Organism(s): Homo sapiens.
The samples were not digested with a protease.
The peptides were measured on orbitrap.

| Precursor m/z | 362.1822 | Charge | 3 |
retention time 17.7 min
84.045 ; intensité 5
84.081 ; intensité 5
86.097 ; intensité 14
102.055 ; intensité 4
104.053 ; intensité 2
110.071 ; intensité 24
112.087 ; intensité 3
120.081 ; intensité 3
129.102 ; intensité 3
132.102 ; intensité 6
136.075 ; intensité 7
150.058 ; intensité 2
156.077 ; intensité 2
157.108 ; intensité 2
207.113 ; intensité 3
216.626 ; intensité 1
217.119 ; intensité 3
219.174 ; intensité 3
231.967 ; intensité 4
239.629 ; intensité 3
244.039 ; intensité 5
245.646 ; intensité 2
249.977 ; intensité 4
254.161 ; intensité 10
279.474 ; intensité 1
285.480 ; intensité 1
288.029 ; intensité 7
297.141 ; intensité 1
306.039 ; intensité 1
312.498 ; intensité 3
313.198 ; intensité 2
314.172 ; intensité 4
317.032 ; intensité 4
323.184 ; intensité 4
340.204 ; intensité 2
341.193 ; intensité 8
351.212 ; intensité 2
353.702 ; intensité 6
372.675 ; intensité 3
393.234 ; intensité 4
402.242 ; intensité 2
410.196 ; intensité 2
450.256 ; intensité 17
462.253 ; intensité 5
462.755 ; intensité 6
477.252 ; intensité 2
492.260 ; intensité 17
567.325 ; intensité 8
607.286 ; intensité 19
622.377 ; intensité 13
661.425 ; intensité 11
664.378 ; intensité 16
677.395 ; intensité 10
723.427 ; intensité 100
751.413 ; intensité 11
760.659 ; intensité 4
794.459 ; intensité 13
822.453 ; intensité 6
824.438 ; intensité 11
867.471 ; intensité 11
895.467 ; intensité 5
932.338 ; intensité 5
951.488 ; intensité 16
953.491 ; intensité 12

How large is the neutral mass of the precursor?
1083.525 Da, found by subtracting 1.00728 from the m/z and multiplying the difference by 3.

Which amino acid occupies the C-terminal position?
M, methionine.

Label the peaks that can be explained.
mz,ion
150.058,y1 +M
492.260,y4 +SRV
607.286,y5 +D
372.675,y6(2+) +H
254.161,b2 +RP
341.193,b3 +S
239.629,b4(2+) +H
297.141,b5(2+) +D
323.184,b3-H2O
410.196,b7-NH3(2+)
313.198,a3
104.053,imm. M
110.071,imm. H
112.087,imm. R-NH3

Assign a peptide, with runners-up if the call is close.
RPSHDSRVM
Confidence in the match: 0.99

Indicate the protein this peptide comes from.
Rho guanine nucleotide exchange factor 10 (ARHGEF10, O15013), residues 681 to 689.

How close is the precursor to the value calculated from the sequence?
The calculated m/z is 362.1821, so the error is +0.4 ppm.